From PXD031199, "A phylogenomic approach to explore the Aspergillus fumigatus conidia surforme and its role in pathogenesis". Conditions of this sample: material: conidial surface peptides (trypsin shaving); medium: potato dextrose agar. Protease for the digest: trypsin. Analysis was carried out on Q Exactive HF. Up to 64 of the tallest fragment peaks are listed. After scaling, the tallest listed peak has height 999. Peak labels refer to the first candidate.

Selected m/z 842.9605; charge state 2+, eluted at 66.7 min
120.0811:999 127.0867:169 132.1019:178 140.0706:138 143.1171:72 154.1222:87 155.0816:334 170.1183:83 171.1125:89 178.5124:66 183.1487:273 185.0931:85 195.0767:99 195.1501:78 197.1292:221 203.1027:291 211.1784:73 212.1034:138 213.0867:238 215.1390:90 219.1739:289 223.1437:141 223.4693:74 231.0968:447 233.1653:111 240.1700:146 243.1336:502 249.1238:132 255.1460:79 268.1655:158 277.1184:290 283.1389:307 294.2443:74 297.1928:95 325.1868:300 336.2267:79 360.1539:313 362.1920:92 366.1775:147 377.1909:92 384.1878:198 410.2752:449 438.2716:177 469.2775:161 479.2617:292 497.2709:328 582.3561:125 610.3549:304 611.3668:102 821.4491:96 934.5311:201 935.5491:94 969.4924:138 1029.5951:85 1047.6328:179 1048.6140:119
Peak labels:
  132.1019 y1
  362.1920 y3
  171.1125 b2
  325.1868 b4
  438.2716 b5
  821.4491 b10
  934.5311 b11
  243.1336 y2-H2O
  143.1171 a2
  297.1928 a4
  410.2752 a5
  212.1034 PGG internal
  268.1655 IGP internal
  283.1389 PGGA internal
  384.1878 PGGAT internal
  497.2709 PGGATL internal
  120.0811 imm F
Matches:
1. GIGPIPGGATLIFETEL (0.99)
Chemical formula: C78H125N17O24
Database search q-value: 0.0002
Neutral mass: 1683.906 Da
Residues whose order the peaks leave open: G1-I2, G3-P4, P6-T10, I12-E14, T15-E16